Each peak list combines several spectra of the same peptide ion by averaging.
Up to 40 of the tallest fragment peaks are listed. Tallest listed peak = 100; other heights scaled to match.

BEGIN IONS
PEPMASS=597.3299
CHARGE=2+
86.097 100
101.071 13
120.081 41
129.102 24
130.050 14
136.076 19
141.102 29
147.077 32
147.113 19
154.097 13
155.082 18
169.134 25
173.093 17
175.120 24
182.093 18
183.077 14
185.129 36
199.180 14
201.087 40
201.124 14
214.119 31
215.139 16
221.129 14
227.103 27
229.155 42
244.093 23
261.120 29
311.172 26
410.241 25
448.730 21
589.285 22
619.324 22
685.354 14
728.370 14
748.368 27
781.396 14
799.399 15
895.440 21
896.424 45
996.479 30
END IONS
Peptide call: VNPVVPEVVNQ, 99%
Chemical formula: C53H88N14O17
Cleavages seen: 6 of 10
From protein: Aspartate ammonia-lyase (aspA, P0AC38)
Taxon: Escherichia coli
Peak labels: 101.071 -> immonium Q, 130.050 -> y1-17, 147.077 -> y1, 214.119 -> b2, 244.093 -> y2-17, 261.120 -> y2, 311.172 -> b3, 410.241 -> b4, 685.354 -> y6

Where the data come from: Sample species: Escherichia coli. Fragmentation was done with HCD.